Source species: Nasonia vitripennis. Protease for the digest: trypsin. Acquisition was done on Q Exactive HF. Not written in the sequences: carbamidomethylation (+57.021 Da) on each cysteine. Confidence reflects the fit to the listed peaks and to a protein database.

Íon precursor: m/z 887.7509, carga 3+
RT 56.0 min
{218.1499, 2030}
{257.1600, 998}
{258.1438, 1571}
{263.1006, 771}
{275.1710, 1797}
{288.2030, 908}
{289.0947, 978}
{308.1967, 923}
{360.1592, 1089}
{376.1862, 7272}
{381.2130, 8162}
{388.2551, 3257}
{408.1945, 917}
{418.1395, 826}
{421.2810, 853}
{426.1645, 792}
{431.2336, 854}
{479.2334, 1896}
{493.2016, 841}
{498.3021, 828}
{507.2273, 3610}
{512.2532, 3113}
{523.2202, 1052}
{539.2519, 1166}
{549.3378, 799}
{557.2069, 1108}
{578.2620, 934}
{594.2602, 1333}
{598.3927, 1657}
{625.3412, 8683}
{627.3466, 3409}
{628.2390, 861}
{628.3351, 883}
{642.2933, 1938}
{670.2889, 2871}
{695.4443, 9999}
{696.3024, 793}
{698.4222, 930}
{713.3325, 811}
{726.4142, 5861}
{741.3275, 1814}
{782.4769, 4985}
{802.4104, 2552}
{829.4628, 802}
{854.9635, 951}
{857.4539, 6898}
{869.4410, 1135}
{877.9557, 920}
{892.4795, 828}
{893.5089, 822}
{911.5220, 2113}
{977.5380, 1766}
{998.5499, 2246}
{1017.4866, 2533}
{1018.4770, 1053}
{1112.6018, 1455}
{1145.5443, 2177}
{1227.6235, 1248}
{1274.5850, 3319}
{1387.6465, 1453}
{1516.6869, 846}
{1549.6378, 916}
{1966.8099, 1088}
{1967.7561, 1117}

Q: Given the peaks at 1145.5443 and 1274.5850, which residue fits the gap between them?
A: The residue matching the gap of 129.0407 is glutamate (E), residue mass 129.0426.

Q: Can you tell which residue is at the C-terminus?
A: Lysine, symbol K.

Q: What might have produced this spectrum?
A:
  LRDIEVMCQECDNSESPPIIQK	0.99

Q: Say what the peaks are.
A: y6 = 695.4443; b7 = 857.4539; b6 = 726.4142; y7 = 782.4769; b5 = 627.3466; b10 = 1274.5850; y3 = 388.2551; b8 = 1017.4866; y9 = 998.5499; b9 = 1145.5443; y8 = 911.5220; y2 = 275.1710; y5 = 598.3927; y2-NH3 = 258.1438; y10 = 1112.6018; y12 = 1387.6465; y11 = 1227.6235; int EVM = 360.1592; b16 = 1966.8099; y2-H2O = 257.1600; int CQ = 289.0947; a6 = 698.4222; int PPI = 308.1967; b12 = 1549.6378; int PPII = 421.2810; y13 = 1516.6869; b4 = 498.3021; int CQE = 418.1395; y8-H2O = 893.5089; a7 = 829.4628; int PPIIQ = 549.3378

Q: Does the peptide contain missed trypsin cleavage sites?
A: Count: 1. Location: after R2.

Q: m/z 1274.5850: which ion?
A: m/z 1274.5850 is b10: the first 10 residues (LRDIEVMCQE), charge 1+.

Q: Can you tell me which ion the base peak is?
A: The ion observed at m/z 695.4443 is y6. It represents the last 6 residues (PPIIQK), charge 1+.

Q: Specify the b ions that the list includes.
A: b4, b5, b6, b7, b8, b9, b10, b12 and b16.